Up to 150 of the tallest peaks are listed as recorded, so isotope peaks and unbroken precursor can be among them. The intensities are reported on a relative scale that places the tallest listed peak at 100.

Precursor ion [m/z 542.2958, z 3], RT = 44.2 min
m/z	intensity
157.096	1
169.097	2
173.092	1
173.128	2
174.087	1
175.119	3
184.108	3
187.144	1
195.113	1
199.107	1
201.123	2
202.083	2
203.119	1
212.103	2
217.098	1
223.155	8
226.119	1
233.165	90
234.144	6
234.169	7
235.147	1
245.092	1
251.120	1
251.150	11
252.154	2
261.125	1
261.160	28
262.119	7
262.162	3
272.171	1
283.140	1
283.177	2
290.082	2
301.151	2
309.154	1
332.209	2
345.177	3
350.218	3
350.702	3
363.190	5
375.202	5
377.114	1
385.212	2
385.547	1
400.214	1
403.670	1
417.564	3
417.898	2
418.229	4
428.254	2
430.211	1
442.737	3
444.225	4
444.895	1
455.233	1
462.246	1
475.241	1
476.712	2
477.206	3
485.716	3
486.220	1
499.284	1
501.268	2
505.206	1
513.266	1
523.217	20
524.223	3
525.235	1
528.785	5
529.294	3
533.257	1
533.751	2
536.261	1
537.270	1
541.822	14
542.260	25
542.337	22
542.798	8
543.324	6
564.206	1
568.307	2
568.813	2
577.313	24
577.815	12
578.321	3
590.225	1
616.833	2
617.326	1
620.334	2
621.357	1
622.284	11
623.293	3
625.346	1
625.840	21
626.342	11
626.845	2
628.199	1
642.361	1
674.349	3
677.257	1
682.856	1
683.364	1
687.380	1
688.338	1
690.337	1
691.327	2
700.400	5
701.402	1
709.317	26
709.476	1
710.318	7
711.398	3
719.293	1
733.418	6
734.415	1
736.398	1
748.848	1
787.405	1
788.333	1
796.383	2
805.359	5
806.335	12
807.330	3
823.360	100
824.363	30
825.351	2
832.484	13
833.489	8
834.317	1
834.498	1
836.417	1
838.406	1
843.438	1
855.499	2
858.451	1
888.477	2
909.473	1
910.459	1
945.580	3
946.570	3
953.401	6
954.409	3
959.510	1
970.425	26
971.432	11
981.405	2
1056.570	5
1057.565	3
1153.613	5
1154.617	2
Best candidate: LFNPPPASTPGKPSSK
Estimated probability: 0.99
Modifications: none | Calculated mass: 1623.8621 Da | Bonds covered: 9 of 15 | Precursor neutral mass: 1623.866 Da | Order not shown by the fragments: L1-F2, S8-T9, P10-K12, P13-S14, S15-K16
Ions assigned:
233.165: a2
234.144: y2
234.169: a2 iso1
235.147: y2 iso1
261.160: b2
262.162: b2 iso1
283.177: internal-PGK
309.154: internal-NPP
350.702: y7²⁺
375.202: b3
400.214: y4-H2O
417.564: y13³⁺
417.898: y13³⁺ iso1
418.229: y4
528.785: y11²⁺
529.294: y5-NH3
568.307: y12-H2O²⁺
568.813: y12-H2O²⁺ iso1
577.313: y12²⁺
577.815: y12²⁺ iso1
578.321: y12²⁺ iso2
616.833: y13-H2O²⁺
617.326: y13-NH3²⁺
625.840: y13²⁺
626.342: y13²⁺ iso1
626.845: y13²⁺ iso2
674.349: y14-NH3²⁺
682.856: y14²⁺
683.364: y7-NH3
700.400: y7
701.402: y7 iso1
888.477: y9
959.510: y10
1056.570: y11
1057.565: y11 iso1
1153.613: y12
1154.617: y12 iso1
Probable co-eluting peptide: LFNSVC(+57.02)ESK, charge 2, m/z 542.26; its peaks: y3 363.190, y4 523.217, y5 622.284, y6 709.317, y7 823.360, y8 970.425

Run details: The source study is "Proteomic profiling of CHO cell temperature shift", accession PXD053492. The material is from Cricetulus griseus. The sample: strain: CHO-K1 (monoclonal antibody producing); material: cells; medium: SFM-II; treatment: 37 °C (no shift). The digest was prepared with trypsin. Run on Orbitrap Eclipse, fragmented with HCD.